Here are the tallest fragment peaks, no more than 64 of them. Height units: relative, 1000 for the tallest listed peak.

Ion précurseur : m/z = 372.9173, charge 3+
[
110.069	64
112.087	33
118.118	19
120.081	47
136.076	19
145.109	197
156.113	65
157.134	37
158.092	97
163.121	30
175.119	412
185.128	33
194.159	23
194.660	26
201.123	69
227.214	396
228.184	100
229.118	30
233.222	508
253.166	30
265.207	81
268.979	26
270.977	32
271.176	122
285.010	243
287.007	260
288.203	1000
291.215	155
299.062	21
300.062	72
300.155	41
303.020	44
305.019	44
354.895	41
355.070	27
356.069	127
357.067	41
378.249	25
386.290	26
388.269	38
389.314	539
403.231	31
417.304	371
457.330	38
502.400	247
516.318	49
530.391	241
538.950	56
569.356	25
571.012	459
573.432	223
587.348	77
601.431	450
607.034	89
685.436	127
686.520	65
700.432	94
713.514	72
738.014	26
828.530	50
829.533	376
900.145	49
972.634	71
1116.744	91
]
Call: [iTRAQ4plex]-K[iTRAQ4plex]LALDIR
P(correct): 99%
Molecular formula: C45[13C]6H93N13[15N]2O12
Monoisotopic mass: 1115.7270 Da
Precursor mass error: +2.7 ppm
Intensity explained: 55%
Backbone bonds with an ion: 6 of 6
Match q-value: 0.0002
Species: Neisseria gonorrhoeae
Fragment matches: 288.20 (y2), 389.31 (a1), 601.43 (b3), 175.12 (y1), 829.53 (b5), 417.30 (b1), 502.40 (a2), 530.39 (b2), 573.43 (a3), 145.11 (cleaved tag), 271.18 (y2-NH3), 158.09 (y1-NH3), 700.43 (y6), 587.35 (y5), 201.12 (internal-LD-CO), 516.32 (y4), 300.16 (internal-ALD), 157.13 (internal-LA-CO), 185.13 (internal-LA), 112.09 (R-NH3 immonium), 403.23 (y3), 229.12 (internal-LD)

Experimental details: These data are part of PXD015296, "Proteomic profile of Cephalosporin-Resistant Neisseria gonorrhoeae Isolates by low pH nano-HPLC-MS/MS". The sample comes from Neisseria gonorrhoeae. Sample conditions: material: cells; medium: GC agar; time: 20 h growth; extract: whole-cell lysate, tryptic peptides; itraq channels: reference strain ATCC 49226 (114) and three cephalosporin-resistant clinical isolates (115, 116, 117). The proteins were cleaved with trypsin. Instrument: Q Exactive.